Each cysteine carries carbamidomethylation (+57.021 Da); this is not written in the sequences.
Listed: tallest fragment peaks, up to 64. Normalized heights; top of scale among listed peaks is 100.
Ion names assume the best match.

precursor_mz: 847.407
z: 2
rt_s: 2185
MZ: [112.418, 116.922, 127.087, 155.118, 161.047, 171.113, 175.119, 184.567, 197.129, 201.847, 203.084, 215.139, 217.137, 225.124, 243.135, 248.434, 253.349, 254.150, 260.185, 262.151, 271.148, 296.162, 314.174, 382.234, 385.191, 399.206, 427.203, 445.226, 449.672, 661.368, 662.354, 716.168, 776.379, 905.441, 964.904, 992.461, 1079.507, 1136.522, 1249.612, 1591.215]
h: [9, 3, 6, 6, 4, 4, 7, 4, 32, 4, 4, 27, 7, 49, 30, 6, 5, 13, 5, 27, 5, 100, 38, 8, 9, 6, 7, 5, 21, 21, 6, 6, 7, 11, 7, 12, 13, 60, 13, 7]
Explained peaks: 175.119 (y1), 262.151 (y2), 661.368 (y6), 776.379 (y7), 905.441 (y8), 992.461 (y9), 1079.507 (y10), 1136.522 (y11), 1249.612 (y12), 243.135 (b2), 314.174 (b3), 225.124 (b2-H2O), 296.162 (b3-H2O), 427.203 (b4-H2O), 215.139 (a2), 171.113 (internal-LG), 203.084 (internal-AM)
Putative peptide: [Acetyl]-SLAMLGSSEDNTALSR - 0.99
Mods: acetylation on the N-terminus; Calculated mass: 1692.7989 Da; Explained intensity: 70%; Observed mass: 1692.799 Da; Order not fixed by the main ion series: S1-L2, N11-L14

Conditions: Derived from Homo sapiens. The proteins had been digested by trypsin. Fragmentation used: HCD.